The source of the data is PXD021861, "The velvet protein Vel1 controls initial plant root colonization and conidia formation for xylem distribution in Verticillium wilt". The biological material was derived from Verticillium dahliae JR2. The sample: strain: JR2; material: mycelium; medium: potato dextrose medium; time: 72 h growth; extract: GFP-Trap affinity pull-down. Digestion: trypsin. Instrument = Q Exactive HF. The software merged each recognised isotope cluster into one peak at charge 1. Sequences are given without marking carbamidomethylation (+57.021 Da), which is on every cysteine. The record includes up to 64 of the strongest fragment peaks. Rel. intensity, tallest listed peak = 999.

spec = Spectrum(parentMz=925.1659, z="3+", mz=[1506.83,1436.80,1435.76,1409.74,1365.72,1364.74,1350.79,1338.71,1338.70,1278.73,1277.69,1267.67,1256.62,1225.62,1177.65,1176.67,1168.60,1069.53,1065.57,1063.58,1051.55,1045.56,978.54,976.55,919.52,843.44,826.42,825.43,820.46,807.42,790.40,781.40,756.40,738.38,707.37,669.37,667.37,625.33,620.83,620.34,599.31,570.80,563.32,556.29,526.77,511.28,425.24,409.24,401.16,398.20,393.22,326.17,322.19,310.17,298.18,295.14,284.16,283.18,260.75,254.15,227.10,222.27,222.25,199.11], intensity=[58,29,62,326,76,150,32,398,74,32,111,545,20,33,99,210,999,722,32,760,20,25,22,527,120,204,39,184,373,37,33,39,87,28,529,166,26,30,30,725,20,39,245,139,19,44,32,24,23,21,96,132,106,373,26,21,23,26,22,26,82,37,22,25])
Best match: LAHAYLSSPEVVAASTLSGVLSGPGVYK
Conf.: 0.99
Mods: none
Formula: C126H201N31O39
Calculated mass: 2772.4698 Da
Cleavages seen: 21 of 27
Neutral mass: 2772.476 Da
Assigned peaks: 310.17 is y2, 409.24 is y3, 563.32 is y5, 620.34 is y6, 707.37 is y7, 820.46 is y8, 919.52 is y9, 976.55 is y10, 1063.58 is y11, 1176.67 is y12, 1364.74 is y14, 1506.83 is y16, 322.19 is b3, 393.22 is b4, 556.29 is b5, 669.37 is b6, 756.40 is b7, 843.44 is b8, 1069.53 is b10, 1168.60 is b11, 1267.67 is b12, 1338.71 is b13, 1409.74 is b14, 1045.56 is y11-H2O, 825.43 is b8-H2O, 625.33 is b12-H2O++, 790.40 is b16-H2O++, 199.11 is int PE-CO, 227.10 is int PE, 254.15 is int PGV, 326.17 is int PEV, 401.16 is int SSPE, 425.24 is int PEVV